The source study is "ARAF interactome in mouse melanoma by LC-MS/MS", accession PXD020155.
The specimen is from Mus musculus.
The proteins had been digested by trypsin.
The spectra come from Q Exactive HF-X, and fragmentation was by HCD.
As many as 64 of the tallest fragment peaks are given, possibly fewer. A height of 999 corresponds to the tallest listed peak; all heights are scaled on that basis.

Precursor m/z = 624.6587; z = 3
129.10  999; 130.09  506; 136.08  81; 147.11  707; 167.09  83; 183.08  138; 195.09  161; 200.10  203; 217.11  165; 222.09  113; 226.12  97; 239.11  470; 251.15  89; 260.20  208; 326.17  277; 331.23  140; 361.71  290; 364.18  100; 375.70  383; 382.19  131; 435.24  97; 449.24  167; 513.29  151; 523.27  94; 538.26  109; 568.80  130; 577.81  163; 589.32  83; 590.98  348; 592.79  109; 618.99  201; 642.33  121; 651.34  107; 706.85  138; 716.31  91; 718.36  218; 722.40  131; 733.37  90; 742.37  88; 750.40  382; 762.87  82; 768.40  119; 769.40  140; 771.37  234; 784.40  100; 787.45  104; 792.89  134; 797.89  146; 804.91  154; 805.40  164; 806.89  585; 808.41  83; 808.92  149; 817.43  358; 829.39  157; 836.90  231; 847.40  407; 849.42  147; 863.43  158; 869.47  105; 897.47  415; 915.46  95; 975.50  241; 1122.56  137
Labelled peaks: y1+ +K = 147.11 | y2+ +I = 260.20 | y3+ +A = 331.23 | y5+ +EE = 589.32 | y6+ +E = 718.36 | y7+ +E = 847.40 | y8+ +K = 975.50 | y9+ +F = 1122.56 | y13++ = 817.43 | y14+++ +H = 590.98 | b2+ +TH = 239.11 | b4+ +QR = 523.27 | b5+ +Q = 651.34 | b5++ = 326.17 | b6+ +V = 750.40 | b6++ = 375.70 | b7+ +F = 897.47 | b7++ = 449.24 | b8++ +K = 513.29 | b9++ +E = 577.81 | b10++ +E = 642.33 | b11++ +E = 706.85 | b12++ +E = 771.37 | b13++ +A = 806.89 | b14++ +I = 863.43 | y1-H2O+ = 129.10 | y1-NH3+ = 130.09 | y7-H2O+ = 829.39 | y13-NH3++ = 808.92 | b6-NH3+ = 733.37 | b9-H2O++ = 568.80 | b12-NH3++ = 762.87 | b13-H2O++ = 797.89 | a6+ = 722.40 | parent-NH3+++ = 618.99
Candidate: THQRQVFKEEEEAIK
Estimated confidence: secure, 99%
Formula: C81H130N24O27
Calculated monoisotopic mass: 1870.9537 Da
Precursor error: +0.3 ppm
Share of listed intensity explained: 71%
Bond coverage: 13 of 14
Protein match: E3 ubiquitin-protein ligase MYCBP2 (Mycbp2, Q7TPH6)
Protein positions: 4368-4382
Measured neutral mass: 1870.954 Da